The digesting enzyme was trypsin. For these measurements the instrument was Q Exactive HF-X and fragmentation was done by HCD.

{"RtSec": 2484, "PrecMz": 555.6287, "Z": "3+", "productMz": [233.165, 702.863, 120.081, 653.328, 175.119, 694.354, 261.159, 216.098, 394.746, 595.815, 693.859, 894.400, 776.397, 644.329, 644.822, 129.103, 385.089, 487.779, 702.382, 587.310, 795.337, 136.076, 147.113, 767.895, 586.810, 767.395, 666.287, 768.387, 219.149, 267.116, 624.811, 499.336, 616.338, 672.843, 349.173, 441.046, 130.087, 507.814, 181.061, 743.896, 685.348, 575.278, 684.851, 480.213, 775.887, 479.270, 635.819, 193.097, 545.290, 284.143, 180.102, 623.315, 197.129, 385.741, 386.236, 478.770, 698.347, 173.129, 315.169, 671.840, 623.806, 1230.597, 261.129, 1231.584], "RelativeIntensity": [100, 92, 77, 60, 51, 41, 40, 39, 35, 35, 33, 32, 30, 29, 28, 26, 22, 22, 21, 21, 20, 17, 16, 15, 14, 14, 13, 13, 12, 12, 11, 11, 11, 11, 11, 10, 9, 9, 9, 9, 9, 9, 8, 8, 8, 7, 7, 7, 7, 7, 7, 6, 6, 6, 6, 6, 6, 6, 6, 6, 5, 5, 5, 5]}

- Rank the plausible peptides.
  LFVDTDADTRLSRR, confident, 99%

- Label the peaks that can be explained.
  175.119 y1 | 394.746 y6²⁺ | 487.779 y8²⁺ | 545.290 y9²⁺ | 595.815 y10²⁺ | 653.328 y11²⁺ | 702.863 y12²⁺ | 776.397 y13²⁺ | 261.159 b2 | 385.741 y6-H2O²⁺ | 386.236 y6-NH3²⁺ | 478.770 y8-H2O²⁺ | 479.270 y8-NH3²⁺ | 586.810 y10-H2O²⁺ | 644.329 y11-H2O²⁺ | 644.822 y11-NH3²⁺ | 693.859 y12-H2O²⁺ | 694.354 y12-NH3²⁺ | 767.395 y13-H2O²⁺ | 1230.597 b11-NH3 | 233.165 a2 | 120.081 F immonium | 587.310 y10-H2O²⁺ M+1 | 767.895 y13-H2O²⁺ M+1

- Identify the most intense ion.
  m/z: 233.165 | Ion: a2 | Description: the first 2 residues (LF), charge 1+, minus CO

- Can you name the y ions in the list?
  y1, y6, y8, y9, y10, y11, y12 and y13.